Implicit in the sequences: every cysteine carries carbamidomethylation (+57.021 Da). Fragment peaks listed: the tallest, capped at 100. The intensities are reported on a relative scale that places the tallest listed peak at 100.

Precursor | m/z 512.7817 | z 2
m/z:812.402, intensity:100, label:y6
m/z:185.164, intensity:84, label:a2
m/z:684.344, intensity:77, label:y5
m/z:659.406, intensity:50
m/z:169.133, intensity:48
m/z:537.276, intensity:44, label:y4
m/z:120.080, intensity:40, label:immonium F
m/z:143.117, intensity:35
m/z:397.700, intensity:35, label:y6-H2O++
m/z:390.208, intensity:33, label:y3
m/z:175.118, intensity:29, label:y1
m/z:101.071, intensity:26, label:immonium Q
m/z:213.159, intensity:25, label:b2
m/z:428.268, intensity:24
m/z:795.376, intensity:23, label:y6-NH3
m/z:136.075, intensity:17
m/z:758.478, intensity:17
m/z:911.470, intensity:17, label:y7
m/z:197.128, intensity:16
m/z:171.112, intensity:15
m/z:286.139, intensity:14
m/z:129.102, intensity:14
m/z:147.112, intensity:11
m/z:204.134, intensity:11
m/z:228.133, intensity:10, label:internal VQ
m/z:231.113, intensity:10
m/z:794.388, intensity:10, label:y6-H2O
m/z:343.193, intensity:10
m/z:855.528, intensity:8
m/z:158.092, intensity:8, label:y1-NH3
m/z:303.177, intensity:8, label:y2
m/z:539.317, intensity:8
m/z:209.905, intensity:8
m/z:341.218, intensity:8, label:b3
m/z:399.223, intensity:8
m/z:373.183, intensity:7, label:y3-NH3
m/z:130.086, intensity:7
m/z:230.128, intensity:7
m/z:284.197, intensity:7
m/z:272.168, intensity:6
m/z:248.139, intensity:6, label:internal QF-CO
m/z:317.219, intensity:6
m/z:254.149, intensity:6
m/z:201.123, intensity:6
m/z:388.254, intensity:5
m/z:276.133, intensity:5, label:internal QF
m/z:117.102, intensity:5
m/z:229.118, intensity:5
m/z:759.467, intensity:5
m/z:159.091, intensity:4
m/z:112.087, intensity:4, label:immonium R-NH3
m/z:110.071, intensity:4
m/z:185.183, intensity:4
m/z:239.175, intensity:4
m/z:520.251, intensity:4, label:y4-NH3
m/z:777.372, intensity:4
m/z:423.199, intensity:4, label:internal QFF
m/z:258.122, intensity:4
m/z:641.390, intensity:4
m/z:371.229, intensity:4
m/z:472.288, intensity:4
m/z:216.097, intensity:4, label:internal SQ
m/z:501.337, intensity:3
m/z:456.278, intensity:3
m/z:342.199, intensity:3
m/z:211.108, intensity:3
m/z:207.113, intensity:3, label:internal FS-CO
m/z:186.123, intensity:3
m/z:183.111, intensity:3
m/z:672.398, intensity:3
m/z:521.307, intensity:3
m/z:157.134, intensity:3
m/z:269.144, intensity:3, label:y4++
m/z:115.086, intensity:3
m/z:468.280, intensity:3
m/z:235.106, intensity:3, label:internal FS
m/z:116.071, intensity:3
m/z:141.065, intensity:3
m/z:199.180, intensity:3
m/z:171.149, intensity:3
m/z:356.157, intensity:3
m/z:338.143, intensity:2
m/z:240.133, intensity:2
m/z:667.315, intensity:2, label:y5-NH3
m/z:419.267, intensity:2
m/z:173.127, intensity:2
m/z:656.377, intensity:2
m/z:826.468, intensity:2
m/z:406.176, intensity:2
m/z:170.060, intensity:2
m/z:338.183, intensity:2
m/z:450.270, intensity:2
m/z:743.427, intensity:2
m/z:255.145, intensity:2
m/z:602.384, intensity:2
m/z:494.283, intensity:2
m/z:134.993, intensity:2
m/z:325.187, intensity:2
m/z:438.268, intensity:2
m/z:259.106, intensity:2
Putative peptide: IVQFFSQR (prob. 99%)
Chemical formula: C48H73N13O12
Mass error: -1.3 ppm
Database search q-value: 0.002
Precursor neutral mass: 1023.549 Da

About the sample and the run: Cleavage enzyme: trypsin. Spectrometer: Q Exactive HF-X.